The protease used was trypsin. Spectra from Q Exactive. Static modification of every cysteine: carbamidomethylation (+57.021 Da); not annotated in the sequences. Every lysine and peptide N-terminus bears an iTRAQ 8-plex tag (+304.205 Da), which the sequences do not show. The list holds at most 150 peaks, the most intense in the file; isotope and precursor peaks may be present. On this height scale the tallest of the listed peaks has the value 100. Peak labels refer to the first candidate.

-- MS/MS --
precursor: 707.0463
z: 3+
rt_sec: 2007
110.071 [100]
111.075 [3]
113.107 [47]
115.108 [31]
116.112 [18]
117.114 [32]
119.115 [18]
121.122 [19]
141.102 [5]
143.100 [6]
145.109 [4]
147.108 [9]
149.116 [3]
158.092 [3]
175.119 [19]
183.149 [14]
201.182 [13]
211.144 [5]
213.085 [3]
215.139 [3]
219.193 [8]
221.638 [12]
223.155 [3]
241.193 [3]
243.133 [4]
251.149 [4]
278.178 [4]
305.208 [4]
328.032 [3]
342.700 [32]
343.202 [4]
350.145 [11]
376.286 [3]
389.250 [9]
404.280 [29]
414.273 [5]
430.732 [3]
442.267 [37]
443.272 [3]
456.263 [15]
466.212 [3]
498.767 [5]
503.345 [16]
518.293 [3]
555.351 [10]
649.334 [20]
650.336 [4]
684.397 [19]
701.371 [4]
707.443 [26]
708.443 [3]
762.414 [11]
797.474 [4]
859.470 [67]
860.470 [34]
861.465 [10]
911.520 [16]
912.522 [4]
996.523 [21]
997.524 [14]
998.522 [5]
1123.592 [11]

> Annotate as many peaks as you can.
y1 +R 175.12, y3 +TL 389.25, y4 +E 518.29, y5 +M 649.33, y6 +I 762.41, y7 +P 859.47, y8 +H 996.52, y8^2 498.77, b1 +H 442.27, b1^2 221.64, b2 +L 555.35, b2^2 278.18, b3 +E 684.40, b3^2 342.70, b4 +I 797.47, b5 +N 911.52, b5^2 456.26, b7 +PD 1123.59, y1-NH3 158.09, a1 414.27, p-NH3^3 701.37, int. PI-CO 183.15, int. PI 211.14, int. PD 213.09, int. TL 215.14, int. LE 243.13, int. PDH 350.15, imm. H 110.07, tag reporter 113.11, tag reporter 115.11, tag reporter 116.11, tag reporter 117.11, tag reporter 119.12, tag reporter 121.12, imm. H iso1 111.08, b3^2 iso1 343.20, b1 iso1 443.27, y5 iso1 650.34, y7 iso1 860.47, b5 iso1 912.52, y8 iso1 997.52, y8 iso2 998.52

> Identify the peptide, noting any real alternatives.
HLEINPDHPIMETLR (99%)